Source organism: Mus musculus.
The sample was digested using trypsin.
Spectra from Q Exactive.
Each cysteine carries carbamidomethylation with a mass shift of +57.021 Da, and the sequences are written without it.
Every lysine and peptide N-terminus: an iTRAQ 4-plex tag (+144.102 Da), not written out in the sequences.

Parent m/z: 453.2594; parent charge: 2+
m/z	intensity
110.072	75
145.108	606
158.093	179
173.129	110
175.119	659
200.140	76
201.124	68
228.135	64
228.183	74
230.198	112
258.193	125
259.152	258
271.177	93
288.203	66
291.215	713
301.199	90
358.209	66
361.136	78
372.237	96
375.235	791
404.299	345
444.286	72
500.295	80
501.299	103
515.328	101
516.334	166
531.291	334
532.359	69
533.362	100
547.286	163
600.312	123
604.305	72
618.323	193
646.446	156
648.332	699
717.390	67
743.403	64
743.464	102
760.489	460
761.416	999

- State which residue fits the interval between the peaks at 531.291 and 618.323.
  With a residue mass of 87.032, serine (S) matches the gap of 87.032.

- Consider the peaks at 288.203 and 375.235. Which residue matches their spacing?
  The peaks are 87.032 apart, matching serine (S) with residue mass 87.032.

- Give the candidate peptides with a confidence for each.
  LTGDSLR
Confidence: firm

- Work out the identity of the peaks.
  y1 175.119
y2 288.203
y3 375.235
y5 547.286
y6 648.332
b1 258.193
b4 531.291
b5 618.323
y1-17 158.093
y2-17 271.177
y3-17 358.209
b5-18 600.312
a1 230.198
internal SL-28 173.129
internal SL 201.124
internal TGDS 361.136
cleaved tag 145.108

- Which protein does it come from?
  Tektin-5 (Tekt5, G5E8A8), residues 116 to 122.

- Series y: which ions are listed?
  y1, y2, y3, y5 and y6.

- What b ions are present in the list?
  b1, b4 and b5.

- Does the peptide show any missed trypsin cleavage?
  None.